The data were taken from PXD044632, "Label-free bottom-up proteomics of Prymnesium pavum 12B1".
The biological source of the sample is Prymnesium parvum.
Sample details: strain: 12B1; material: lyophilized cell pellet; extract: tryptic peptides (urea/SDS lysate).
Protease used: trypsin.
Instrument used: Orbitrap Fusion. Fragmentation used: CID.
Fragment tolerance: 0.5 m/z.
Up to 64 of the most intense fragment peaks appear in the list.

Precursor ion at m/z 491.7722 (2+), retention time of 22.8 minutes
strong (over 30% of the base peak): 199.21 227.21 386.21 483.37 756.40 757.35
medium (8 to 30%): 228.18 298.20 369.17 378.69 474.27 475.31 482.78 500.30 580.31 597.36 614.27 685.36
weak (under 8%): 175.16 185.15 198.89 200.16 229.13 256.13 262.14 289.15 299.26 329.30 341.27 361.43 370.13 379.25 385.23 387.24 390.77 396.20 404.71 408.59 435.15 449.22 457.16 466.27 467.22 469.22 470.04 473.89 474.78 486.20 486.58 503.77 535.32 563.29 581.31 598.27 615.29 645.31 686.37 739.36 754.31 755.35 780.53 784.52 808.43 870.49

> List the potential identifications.
LLAANNPNR
Conf.: 99%

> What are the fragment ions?
175.16 y1 | 199.21 a2 | 227.21 b2 | 289.15 y2 | 298.20 b3 | 341.27 a4 | 369.17 y3-NH3 or b4 | 378.69 y7^2+ | 386.21 y3 | 387.24 y3 isotope | 466.27 b5-NH3 | 482.78 p-H2O^2+ | 500.30 y4 | 580.31 b6-NH3 | 581.31 b6-NH3 isotope | 597.36 b6 | 598.27 b6 isotope | 614.27 y5 | 615.29 y5 isotope | 685.36 y6 | 686.37 y6 isotope | 739.36 y7-NH3 | 756.40 y7 | 757.35 y7 isotope

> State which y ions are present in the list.
y1, y2, y3, y4, y5, y6 and y7.